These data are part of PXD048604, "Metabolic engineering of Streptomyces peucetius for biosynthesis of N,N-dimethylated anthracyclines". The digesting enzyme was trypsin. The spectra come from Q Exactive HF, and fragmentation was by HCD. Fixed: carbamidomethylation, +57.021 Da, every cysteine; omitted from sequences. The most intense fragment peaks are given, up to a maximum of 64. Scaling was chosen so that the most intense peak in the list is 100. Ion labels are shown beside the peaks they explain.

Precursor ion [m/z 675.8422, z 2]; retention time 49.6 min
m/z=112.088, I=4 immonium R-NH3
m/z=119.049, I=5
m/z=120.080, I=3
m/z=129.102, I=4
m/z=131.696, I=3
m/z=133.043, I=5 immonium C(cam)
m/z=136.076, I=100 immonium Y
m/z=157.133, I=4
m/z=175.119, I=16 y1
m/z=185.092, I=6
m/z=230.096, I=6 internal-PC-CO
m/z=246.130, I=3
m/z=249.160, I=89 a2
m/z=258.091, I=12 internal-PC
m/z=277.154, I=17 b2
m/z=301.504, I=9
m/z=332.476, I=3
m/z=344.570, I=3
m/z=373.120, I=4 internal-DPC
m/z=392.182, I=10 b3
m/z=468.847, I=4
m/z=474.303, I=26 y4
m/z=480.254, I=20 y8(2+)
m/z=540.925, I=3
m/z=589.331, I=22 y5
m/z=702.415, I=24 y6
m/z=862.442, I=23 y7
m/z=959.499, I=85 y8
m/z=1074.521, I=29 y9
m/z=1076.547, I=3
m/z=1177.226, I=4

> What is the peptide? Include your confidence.
YIDPCIDSLVR, near certain, 99%

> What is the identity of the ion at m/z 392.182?
That's b3 at m/z 392.182, in other words the first 3 residues (YID), charge 1+.

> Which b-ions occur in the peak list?
b2 and b3.